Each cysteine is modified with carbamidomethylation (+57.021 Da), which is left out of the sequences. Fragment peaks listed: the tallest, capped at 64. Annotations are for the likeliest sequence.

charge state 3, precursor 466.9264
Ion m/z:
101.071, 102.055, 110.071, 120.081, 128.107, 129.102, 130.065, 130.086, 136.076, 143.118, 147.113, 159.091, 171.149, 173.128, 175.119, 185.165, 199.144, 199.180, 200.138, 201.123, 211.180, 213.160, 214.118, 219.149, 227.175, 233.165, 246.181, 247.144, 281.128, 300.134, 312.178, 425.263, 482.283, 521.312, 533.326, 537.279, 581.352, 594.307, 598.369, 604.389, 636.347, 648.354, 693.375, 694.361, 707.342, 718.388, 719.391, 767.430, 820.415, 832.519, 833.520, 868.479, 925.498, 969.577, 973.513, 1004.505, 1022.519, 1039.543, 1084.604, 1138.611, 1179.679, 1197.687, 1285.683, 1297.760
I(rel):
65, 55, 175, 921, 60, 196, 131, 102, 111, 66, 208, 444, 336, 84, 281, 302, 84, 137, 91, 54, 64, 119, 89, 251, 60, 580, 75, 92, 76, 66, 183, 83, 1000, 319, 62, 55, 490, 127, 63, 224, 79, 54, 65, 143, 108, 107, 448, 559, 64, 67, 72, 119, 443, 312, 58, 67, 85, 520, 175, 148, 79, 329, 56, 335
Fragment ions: 175.119 [y1 +R], 312.178 [y2 +H], 425.263 [y3 +I], 482.283 [y4 +G], 581.352 [y5 +V], 767.430 [y6 +W], 868.479 [y7 +T], 925.498 [y8 +G], 1039.543 [y9 +N], 1138.611 [y10 +V], 1285.683 [y11 +F], 1022.519 [y9-NH3], 233.165 [a2], 214.118 [int. VN], 219.149 [int. FV-CO], 247.144 [int. FV], 110.071 [imm. H], 120.081 [imm. F], 159.091 [imm. W]
Proposed peptide: IFVNGTWVGIHR
ID confidence: almost certain
Other candidates: none
Modified residues: none | Molecular formula: C66H99N19O15 | Monoisotopic mass: 1397.7568 Da | Share of listed intensity explained: 52% | Cleavages seen: 11 of 11 | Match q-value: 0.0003 | Observed mass: 1397.757 Da

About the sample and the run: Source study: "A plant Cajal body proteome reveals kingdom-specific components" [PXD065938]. Sample from Nicotiana benthamiana. Sample conditions: material: leaf nuclear fractions and isolated Cajal bodies; extract: fluorescence-activated sorted nuclei and particles, crosslink reversed; method: label-free, Orbitrap Exploris 480, top20 HCD; pooled peak list. Digestion was done with trypsin. Fragments with a clear isotope pattern were recalculated as singly charged ions.